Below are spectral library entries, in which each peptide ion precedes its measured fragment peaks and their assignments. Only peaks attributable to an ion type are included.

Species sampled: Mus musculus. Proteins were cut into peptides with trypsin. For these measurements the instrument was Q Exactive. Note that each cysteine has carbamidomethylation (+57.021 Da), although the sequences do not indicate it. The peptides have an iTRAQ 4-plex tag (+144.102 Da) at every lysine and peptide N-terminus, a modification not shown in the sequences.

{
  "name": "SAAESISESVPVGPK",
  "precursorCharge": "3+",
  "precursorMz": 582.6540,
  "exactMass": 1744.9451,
  "peaks": {"102.055": [64, "immonium E"],"145.108": [385, "intact tag"],"169.134": [285, "int. VP-CO"],"197.129": [108, "int. VP"],"199.071": [96, "int. ES-H2O"],"217.082": [69, "int. ES"],"232.140": [111, "b1"],"291.215": [999, "y1"],"303.179": [62, "b2"],"321.208": [139, "y5++"],"374.216": [157, "b3"],"388.268": [737, "y2"],"445.289": [844, "y3"],"503.258": [344, "b4"],"544.358": [225, "y4"],"572.280": [487, "b5-H2O"],"590.291": [607, "b5"],"641.411": [801, "y5"],"685.363": [394, "b6-H2O"],"703.374": [195, "b6"],"772.395": [173, "b7-H2O"],"790.407": [142, "b7"],"901.438": [63, "b8-H2O"],"988.471": [265, "b9-H2O"],"1006.483": [61, "b9"]}
}
Confidence: almost certain, 99%

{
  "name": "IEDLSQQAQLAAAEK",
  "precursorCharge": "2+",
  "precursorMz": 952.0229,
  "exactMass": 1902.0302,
  "peaks": {"101.071": [33, "immonium Q"],"145.109": [336, "intact tag"],"200.103": [64, "int. QA"],"216.098": [42, "int. SQ"],"230.198": [85, "a1"],"242.150": [29, "int. QL"],"258.193": [115, "b1"],"291.215": [525, "y1"],"313.186": [51, "int. AQL"],"328.161": [66, "int. QQA"],"344.156": [23, "int. SQQ"],"359.242": [31, "a2"],"384.223": [31, "int. AQLA"],"387.236": [137, "b2"],"402.247": [105, "y2-H2O"],"415.193": [30, "int. SQQA"],"420.258": [201, "y2"],"484.254": [22, "b3-H2O"],"491.295": [252, "y3"],"502.263": [999, "b3"],"562.332": [284, "y4"],"587.356": [50, "a4"],"615.347": [258, "b4"],"633.369": [223, "y5"],"674.386": [30, "a5"],"684.368": [140, "b5-H2O"],"702.380": [117, "b5"],"746.453": [148, "y6"],"812.428": [77, "b6-H2O"],"830.439": [111, "b6"],"857.483": [54, "y7-NH3"],"874.512": [58, "y7"],"945.550": [101, "y8"],"958.498": [75, "b7"],"1029.533": [77, "b8"],"1056.581": [36, "y9-NH3"],"1073.606": [31, "y9"],"1157.596": [37, "b9"],"1288.700": [36, "y11"]}
}
Confidence: almost certain, 99%

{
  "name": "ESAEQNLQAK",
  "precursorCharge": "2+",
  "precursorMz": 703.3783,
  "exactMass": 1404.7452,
  "peaks": {"101.071": [40, "immonium Q"],"145.108": [400, "intact tag"],"159.076": [33, "int. SA"],"240.098": [58, "int. EQ-H2O"],"243.108": [64, "int. QN"],"246.157": [309, "a1"],"258.109": [48, "int. EQ"],"274.152": [377, "b1"],"291.215": [726, "y1"],"333.189": [57, "a2"],"343.173": [41, "b2-H2O"],"356.192": [80, "int. QNL"],"361.184": [287, "b2"],"362.252": [999, "y2"],"404.226": [179, "a3"],"414.210": [72, "b3-H2O"],"432.221": [356, "b3"],"472.301": [122, "y3-H2O"],"473.283": [289, "y3-NH3"],"490.310": [190, "y3"],"533.269": [109, "a4"],"561.264": [422, "b4"],"603.395": [183, "y4"],"661.327": [52, "a5"],"689.322": [285, "b5"],"694.873": [39, "p-NH3++"],"700.409": [46, "y5-NH3"],"717.438": [142, "y5"],"775.369": [47, "a6"],"785.353": [42, "b6-H2O"],"786.341": [80, "b6-NH3"],"803.366": [360, "b6"],"828.470": [97, "y6-NH3"],"845.498": [59, "y6"],"916.449": [118, "b7"],"974.537": [53, "y7"],"1044.511": [38, "b8"],"1132.610": [71, "y9"]}
}
Confidence: almost certain, 99%

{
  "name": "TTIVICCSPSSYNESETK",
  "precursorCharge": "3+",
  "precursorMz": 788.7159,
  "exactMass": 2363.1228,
  "peaks": {"133.043": [196, "immonium C(cam)"],"136.076": [111, "immonium Y"],"145.108": [166, "intact tag"],"157.097": [68, "int. SP-CO"],"167.082": [55, "int. SP-H2O"],"185.092": [68, "int. SP"],"244.092": [35, "int. NE"],"246.157": [124, "b1"],"291.215": [379, "y1"],"321.068": [35, "int. CC"],"347.204": [145, "b2"],"392.263": [304, "y2"],"432.294": [141, "a3"],"442.279": [54, "b3-H2O"],"460.289": [580, "b3"],"503.296": [49, "y3-H2O"],"521.306": [83, "y3"],"531.362": [80, "a4"],"559.357": [999, "b4"],"590.328": [42, "y4-H2O"],"608.338": [267, "y4"],"672.442": [335, "b5"],"719.370": [63, "y5-H2O"],"737.381": [115, "y5"],"832.474": [47, "b6"],"834.399": [41, "y6-NH3"],"851.423": [175, "y6"],"1014.489": [73, "y7"],"1101.519": [75, "y8"],"1188.546": [53, "y9"],"1285.599": [96, "y10"]}
}
Confidence: almost certain, 99%

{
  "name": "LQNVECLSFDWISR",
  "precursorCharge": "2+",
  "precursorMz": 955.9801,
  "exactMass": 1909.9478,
  "peaks": {"101.071": [84, "immonium Q"],"120.081": [401, "immonium F"],"133.043": [92, "immonium C(cam)"],"145.108": [735, "intact tag"],"158.092": [143, "y1-NH3"],"159.092": [390, "immonium W"],"175.119": [821, "y1"],"230.198": [173, "a1"],"258.194": [252, "b1"],"262.152": [172, "y2"],"386.251": [247, "b2"],"472.298": [113, "a3"],"500.296": [525, "b3"],"561.313": [999, "y4"],"571.369": [195, "a4"],"599.364": [204, "b4"],"728.409": [228, "b5"],"1183.556": [307, "y9"],"1525.715": [116, "y12"]}
}
Confidence: almost certain, 99%

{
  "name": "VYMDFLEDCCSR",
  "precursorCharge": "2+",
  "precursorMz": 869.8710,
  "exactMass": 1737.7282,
  "peaks": {"104.053": [100, "immonium M"],"120.081": [178, "immonium F"],"136.075": [514, "immonium Y"],"145.108": [811, "intact tag"],"158.092": [252, "y1-NH3"],"175.119": [999, "y1"],"216.182": [195, "a1"],"244.177": [296, "b1"],"262.150": [164, "y2"],"565.186": [166, "y4-NH3"],"582.212": [848, "y4"],"653.309": [466, "b4"],"697.242": [298, "y5"],"939.364": [259, "y7"],"1086.433": [437, "y8"],"1495.568": [301, "y11"]}
}
Confidence: almost certain, 99%